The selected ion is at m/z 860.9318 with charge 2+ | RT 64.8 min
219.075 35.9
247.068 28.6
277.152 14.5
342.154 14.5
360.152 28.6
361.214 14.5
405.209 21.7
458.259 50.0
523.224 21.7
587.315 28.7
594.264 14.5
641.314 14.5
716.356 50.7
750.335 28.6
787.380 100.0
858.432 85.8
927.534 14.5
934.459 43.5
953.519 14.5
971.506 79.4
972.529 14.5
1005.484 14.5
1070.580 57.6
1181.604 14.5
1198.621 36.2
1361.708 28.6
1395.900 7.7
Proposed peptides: {"DMLYQVLAAEEPSVR": "99%"}
Modifications: none | Molecular formula: C75H121N19O25S | Monoisotopic mass: 1719.8502 Da | Precursor error: -0.7 ppm | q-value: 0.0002 | Measured neutral mass: 1719.849 Da
Ions assigned:
mz,ion
361.214,y3+
458.259,y4+
587.315,y5+
716.356,y6+
787.380,y7+
858.432,y8+
971.506,y9+
1070.580,y10+
1198.621,y11+
1361.708,y12+
247.068,b2+
360.152,b3+
523.224,b4+
750.335,b6+
934.459,b8+
1005.484,b9+
953.519,y9-H2O+
1181.604,y11-NH3+
342.154,b3-H2O+
219.075,a2+
277.152,int(LY)
405.209,int(LYQ)

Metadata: The protein sample was treated with trypsin for digestion.